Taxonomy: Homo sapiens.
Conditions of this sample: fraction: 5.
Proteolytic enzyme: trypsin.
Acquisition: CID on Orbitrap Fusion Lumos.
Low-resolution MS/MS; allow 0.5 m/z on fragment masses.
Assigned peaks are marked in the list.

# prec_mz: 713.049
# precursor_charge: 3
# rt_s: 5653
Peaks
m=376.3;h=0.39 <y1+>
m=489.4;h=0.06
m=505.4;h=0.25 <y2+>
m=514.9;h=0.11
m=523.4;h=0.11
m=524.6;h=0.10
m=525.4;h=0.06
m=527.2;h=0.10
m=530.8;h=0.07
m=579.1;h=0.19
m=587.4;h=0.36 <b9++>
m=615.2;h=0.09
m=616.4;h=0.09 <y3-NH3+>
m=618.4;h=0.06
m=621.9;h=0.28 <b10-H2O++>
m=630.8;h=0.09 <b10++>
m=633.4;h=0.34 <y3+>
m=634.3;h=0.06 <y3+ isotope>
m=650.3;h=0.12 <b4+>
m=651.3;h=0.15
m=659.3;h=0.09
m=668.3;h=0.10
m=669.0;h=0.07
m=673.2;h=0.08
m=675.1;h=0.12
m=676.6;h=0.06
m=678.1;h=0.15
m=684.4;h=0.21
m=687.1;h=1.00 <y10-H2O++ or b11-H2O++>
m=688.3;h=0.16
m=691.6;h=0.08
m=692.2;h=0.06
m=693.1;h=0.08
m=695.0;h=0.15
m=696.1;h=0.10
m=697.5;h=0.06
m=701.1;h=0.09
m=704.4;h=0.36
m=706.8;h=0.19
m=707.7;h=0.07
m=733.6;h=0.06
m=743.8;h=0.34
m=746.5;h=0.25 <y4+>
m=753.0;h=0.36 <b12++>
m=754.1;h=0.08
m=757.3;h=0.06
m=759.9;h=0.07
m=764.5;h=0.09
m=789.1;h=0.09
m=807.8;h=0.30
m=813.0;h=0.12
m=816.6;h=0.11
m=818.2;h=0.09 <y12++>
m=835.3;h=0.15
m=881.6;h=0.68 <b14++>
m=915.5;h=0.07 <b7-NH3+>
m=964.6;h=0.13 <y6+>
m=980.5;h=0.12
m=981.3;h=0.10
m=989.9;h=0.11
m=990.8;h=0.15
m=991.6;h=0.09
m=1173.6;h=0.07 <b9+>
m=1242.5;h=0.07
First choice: (tmt)-EGSFPQGQLSMLQEK(tmt) [99%]
Molecular formula: C88[13C]8H155N21[15N]2O29S; Monoisotopic mass: 2136.1291 Da; Explained intensity: 46%; Backbone bonds with an ion: 8 of 14; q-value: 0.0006; Protein's organism: Homo sapiens; Order not fixed by the main ion series: E1-S3, P5-L9